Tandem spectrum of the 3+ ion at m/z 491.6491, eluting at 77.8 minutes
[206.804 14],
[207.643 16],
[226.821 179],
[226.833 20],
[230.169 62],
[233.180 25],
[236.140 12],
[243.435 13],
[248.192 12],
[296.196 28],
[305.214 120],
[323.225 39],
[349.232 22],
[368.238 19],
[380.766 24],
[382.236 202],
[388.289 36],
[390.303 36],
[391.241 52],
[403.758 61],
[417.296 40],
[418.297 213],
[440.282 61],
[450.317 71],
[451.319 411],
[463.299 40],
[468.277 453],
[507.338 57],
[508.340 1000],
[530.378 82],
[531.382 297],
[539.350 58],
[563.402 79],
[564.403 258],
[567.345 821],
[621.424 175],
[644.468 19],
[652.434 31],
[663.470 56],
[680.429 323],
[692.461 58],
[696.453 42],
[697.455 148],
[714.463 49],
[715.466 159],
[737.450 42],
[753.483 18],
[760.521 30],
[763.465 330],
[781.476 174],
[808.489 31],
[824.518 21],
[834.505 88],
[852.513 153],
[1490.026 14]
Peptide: [+304.2071]-YVLTALGK[+304.2071]
Est. probability: 99%
Modifications: a TMTpro tag on the N-terminus and a TMTpro tag on K8 | Elemental formula: C57[13C]14H119N11[15N]4O17 | Mass error: -0.3 ppm | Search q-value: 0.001 | Source protein: Cyclic nucleotide-binding domain-containing protein (Bd3374, Q6MI06) | Position in protein: 275-282 | Organism: Bdellovibrio bacteriovorus
Annotated peaks: {"451.32": "y1", "508.34": "y2", "621.42": "y3", "692.46": "y4", "468.28": "b1", "567.35": "b2", "680.43": "b3", "781.48": "b4", "852.51": "b5", "763.47": "b4-H2O", "834.51": "b5-H2O", "440.28": "a1", "539.35": "a2", "652.43": "a3", "753.48": "a4", "824.52": "a5", "305.21": "whole tag"}

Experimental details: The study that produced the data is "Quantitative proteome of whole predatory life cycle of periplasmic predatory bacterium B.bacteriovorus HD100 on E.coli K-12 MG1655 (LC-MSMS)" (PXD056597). Sample organism: Bdellovibrio bacteriovorus HD100. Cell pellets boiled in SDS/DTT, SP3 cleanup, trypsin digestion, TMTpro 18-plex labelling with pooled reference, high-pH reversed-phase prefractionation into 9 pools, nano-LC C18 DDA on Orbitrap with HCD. Sample details: strain: HD100 and K-12 MG1655; material: cell pellet; genotype: wild type; medium: Ca/HEPES buffer. Proteins were proteolysed with trypsin. Acquisition was done on Orbitrap Fusion Lumos.